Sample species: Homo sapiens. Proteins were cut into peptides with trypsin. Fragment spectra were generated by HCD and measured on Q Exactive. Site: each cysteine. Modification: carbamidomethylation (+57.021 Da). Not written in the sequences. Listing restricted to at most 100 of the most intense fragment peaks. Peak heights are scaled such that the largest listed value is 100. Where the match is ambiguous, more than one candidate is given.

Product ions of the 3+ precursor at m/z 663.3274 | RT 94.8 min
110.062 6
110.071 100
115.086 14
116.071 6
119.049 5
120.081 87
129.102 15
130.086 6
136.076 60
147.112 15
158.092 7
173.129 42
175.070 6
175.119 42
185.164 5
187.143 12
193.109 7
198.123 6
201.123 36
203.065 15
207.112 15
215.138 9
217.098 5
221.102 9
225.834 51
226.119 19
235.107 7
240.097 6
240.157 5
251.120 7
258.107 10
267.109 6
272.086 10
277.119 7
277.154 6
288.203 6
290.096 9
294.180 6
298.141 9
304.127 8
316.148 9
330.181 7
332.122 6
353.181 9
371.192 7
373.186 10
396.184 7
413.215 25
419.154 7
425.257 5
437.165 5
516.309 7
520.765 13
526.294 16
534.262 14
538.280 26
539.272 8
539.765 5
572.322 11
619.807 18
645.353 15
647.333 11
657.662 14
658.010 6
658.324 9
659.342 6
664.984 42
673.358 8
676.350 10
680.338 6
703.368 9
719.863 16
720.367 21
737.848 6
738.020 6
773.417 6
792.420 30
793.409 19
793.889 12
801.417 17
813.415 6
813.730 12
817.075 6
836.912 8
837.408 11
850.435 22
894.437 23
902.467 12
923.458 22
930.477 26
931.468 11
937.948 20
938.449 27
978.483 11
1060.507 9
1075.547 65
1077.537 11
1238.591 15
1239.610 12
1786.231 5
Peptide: LSDSFSLYPQFMFHLR
Assignment confidence: almost certain
Modified residues: none
Molecular formula: C94H134N22O24S
Mass error: -2.9 ppm
Intensity explained: 57%
Cleavages seen: 15 of 15
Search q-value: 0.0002
Taxon: Homo sapiens
Stretches of unproven order: none
Peak identities: 110.07 = imm H; 120.08 = imm F; 1075.55 = y8; 136.08 = imm Y; 175.12 = y1; 173.13 = a2; 201.12 = b2; 938.45 = y15++ isotope; 538.28 = y8++; 894.44 = y14++; 850.44 = y6; 720.37 = y11++ isotope; 937.95 = y15++; 793.41 = y12++; 226.12 = int(PQ); 619.81 = y9++; 719.86 = y11++; 1238.59 = y9; 203.07 = int(SD); 207.11 = int(SF-CO); 657.66 = precursor-NH3+++; 572.32 = y4; 978.48 = y7; 837.41 = y13++ isotope; 676.35 = y10++; 373.19 = int(PQF); 272.09 = int(SDS-H2O); 316.15 = b3; 298.14 = b3-H2O; 290.10 = int(SDS); 703.37 = y5; 836.91 = y13++; 235.11 = int(SF); 158.09 = y1-NH3; 175.07 = int(SD-CO); 288.20 = y2; 198.12 = int(PQ-CO); 277.15 = int(LY); 425.26 = y3; 217.10 = int(SF-H2O); 437.17 = int(SDSF)